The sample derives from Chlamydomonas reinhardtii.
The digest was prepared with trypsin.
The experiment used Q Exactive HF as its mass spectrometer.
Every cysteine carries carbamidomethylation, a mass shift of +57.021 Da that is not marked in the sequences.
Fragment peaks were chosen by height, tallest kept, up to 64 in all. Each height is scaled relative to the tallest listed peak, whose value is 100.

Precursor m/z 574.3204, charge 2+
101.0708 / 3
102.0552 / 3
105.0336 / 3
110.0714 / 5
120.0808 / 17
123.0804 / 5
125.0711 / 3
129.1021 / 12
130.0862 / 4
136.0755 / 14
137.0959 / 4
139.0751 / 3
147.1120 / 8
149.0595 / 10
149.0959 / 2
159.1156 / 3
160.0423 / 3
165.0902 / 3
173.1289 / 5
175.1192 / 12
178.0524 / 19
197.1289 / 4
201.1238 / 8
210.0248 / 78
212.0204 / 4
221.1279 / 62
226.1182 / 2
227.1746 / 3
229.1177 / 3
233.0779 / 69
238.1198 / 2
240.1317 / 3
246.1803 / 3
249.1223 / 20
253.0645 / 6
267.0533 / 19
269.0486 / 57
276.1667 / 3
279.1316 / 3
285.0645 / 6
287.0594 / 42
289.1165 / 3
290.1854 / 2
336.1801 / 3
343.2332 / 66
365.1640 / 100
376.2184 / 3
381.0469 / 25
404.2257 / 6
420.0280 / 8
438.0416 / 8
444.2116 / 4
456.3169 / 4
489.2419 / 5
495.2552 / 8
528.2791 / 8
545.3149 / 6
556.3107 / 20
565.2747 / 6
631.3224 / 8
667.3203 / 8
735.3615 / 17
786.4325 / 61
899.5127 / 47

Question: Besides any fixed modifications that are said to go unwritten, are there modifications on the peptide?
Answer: No.

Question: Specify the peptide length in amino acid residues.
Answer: Peptide length = 10 residues.

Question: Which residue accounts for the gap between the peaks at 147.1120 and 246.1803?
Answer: The observed gap, 99.0683, agrees with the residue mass of valine (V), 99.0684.

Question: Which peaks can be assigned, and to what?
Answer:
101.07: imm. Q
120.08: imm. F
129.10: y1-H2O
130.09: y1-NH3
147.11: y1
221.13: a2
246.18: y2
249.12: b2
343.23: y3
456.32: y4
786.43: y7
899.51: y8

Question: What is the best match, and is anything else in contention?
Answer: TFLDQSLPVK - 99%